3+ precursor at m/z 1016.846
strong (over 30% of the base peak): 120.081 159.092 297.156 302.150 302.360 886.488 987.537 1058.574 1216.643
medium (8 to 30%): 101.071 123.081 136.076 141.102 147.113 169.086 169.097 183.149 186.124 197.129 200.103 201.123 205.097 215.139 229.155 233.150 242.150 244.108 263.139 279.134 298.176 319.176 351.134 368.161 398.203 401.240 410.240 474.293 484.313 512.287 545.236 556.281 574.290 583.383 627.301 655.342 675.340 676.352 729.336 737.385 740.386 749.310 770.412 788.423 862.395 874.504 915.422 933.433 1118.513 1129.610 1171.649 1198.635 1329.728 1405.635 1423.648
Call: AAGFTDADLANAGFTPAQISAATPLSDAE[+14.0157]IK, 0.85
PTMs: methylation on E29
Formula: C134H210N34O47
Calculated mass: 3047.5088 Da
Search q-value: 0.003
Residues the ladder does not order: A1-G3, F4-D8, N11-A12, G13-T15, P16-Q18, P24-L25, S26-D27, A28-I30
Marked peaks: 101.071 -> Q immonium, 120.081 -> F immonium, 147.113 -> y1, 200.103 -> b3, 297.156 -> int PAQ, 298.176 -> int PLS, 398.203 -> int TPAQ, 410.240 -> int PAQI, 474.293 -> y4, 545.236 -> b6-H2O, 627.301 -> int PLSDAE[+14.0157], 676.352 -> y6, 749.310 -> b8, 862.395 -> b9, 886.488 -> y8, 915.422 -> b10-H2O, 933.433 -> b10, 987.537 -> y9, 1058.574 -> y10, 1118.513 -> b12, 1129.610 -> y11, 1198.635 -> y12-H2O, 1216.643 -> y12, 1329.728 -> y13, 1405.635 -> b15-H2O, 1423.648 -> b15

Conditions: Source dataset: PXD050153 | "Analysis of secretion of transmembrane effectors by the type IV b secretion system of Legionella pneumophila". The biological source of the sample is Legionella pneumophila. Digestion enzyme: trypsin. Data were collected with HCD fragmentation on Q Exactive.